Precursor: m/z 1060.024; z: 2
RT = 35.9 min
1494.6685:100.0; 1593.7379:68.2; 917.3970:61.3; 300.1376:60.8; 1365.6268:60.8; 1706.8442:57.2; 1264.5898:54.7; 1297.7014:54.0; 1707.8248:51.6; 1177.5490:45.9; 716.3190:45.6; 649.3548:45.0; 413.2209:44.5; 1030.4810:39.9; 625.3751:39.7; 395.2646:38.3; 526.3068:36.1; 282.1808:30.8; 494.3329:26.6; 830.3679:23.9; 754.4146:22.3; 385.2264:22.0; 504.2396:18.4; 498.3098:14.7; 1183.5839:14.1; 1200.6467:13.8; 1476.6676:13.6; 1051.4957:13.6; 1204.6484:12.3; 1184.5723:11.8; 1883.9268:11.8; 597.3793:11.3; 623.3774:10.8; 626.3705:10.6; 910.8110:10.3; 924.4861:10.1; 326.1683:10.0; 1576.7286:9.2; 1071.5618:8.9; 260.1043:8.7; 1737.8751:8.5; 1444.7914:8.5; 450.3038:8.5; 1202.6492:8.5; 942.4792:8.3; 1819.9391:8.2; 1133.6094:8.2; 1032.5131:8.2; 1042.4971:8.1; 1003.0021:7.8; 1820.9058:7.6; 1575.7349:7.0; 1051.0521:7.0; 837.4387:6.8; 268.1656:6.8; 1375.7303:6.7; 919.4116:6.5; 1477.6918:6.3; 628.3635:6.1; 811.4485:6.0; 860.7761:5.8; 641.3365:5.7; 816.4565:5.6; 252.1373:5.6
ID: MPAILVETSFLSNPDEEAR
Estimated probability: 99%
Chemical formula: C92H147N23O32S
Explained intensity: 66%
Backbone bonds with an ion: 12 of 18
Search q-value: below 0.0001
Species: Myxococcus xanthus
Observed mass: 2118.033 Da
Order not shown by the fragments: M1-A3, P14-D15, E16-R19
Peak labels: 282.18 [int. PAI] | 300.14 [b3] | 385.23 [a4] | 395.26 [int. PAIL] | 413.22 [b4] | 494.33 [int. PAILV] | 498.31 [a5] | 504.24 [y4] | 526.31 [b5] | 597.38 [a6] | 623.38 [int. PAILVE] | 625.38 [b6] | 716.32 [y6] | 754.41 [b7] | 830.37 [y7] | 917.40 [y8] | 924.49 [b9-H2O] | 1030.48 [y9] | 1071.56 [b10-H2O] | 1177.55 [y10] | 1202.65 [b11] | 1264.59 [y11] | 1365.63 [y12] | 1476.67 [y13-H2O] | 1494.67 [y13] | 1575.73 [y14-H2O] | 1576.73 [y14-NH3] | 1593.74 [y14]

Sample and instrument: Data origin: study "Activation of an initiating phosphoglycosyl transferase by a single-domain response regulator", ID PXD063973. The specimen is from Myxococcus xanthus DK 1622. Digestion: trypsin. Setup: Orbitrap Exploris 480, HCD.